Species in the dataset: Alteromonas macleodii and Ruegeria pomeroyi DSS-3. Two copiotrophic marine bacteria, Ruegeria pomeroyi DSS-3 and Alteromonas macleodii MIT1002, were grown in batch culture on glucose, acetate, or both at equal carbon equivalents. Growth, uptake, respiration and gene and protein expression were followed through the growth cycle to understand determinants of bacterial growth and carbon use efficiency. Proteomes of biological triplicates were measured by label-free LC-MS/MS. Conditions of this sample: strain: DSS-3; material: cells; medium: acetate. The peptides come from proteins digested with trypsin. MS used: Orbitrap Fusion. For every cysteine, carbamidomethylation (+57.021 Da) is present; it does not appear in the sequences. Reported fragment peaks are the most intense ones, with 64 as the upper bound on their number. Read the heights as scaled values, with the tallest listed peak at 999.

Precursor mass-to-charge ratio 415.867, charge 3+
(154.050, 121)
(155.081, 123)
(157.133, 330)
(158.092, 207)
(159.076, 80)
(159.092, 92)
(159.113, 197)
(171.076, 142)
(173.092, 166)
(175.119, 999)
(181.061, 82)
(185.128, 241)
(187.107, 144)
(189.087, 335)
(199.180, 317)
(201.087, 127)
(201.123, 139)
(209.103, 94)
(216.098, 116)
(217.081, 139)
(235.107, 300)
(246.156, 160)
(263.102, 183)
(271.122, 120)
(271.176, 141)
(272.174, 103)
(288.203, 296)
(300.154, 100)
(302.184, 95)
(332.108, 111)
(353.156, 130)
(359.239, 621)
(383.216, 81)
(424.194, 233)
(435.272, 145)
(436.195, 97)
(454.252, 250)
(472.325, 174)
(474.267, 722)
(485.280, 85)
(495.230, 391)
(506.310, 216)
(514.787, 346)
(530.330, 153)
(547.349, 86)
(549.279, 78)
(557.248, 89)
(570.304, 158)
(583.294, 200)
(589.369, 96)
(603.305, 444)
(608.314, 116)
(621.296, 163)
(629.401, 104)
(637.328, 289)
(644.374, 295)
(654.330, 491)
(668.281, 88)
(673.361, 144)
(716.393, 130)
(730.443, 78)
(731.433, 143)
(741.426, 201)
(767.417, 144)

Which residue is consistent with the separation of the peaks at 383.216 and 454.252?
The gap comes to 71.036. The residue that fits is alanine (A), residue mass 71.037.

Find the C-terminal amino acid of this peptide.
Arginine, written R.

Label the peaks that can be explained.
175.119,y1
383.216,y3
454.252,y4
583.294,y5
654.330,y6
767.417,y7
217.081,b2
332.108,b3
158.092,y1-NH3
189.087,a2

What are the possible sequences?
SEDFIAEAAHR (prob. 0.99)
Likely interfering peptide: SQMRPGDLLAR (3+), giving b2 216.098, y2 246.156, y3 359.239, y4 472.325, y6 644.374, y7 741.426